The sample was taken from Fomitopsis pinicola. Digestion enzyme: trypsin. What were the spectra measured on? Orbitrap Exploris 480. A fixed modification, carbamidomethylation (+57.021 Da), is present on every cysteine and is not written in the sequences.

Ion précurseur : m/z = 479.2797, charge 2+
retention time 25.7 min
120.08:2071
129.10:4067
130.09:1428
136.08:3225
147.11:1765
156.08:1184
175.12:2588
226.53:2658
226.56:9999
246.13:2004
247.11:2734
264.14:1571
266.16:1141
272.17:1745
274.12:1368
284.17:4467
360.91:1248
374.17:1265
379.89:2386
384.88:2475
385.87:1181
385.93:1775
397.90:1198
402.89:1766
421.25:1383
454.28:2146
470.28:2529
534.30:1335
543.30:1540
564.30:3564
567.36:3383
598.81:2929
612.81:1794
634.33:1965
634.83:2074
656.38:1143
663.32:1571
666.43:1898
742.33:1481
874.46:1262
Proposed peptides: {"QYVLGIHK": 0.99}
Modifications: none
Formula: C45H72N12O11
Bond coverage: 5 of 7
Stretches of unproven order: Q1-Y2, G5-I6
Fragment annotation: 129.10 is y1-H2O; 130.09 is y1-NH3; 136.08 is Y immonium; 147.11 is y1; 264.14 is a2; 266.16 is y2-H2O; 274.12 is b2-H2O; 284.17 is y2; 374.17 is b3-NH3; 421.25 is int LGIH; 454.28 is y4; 470.28 is p-H2O²⁺; 543.30 is b5-H2O; 567.36 is y5; 656.38 is b6-H2O; 666.43 is y6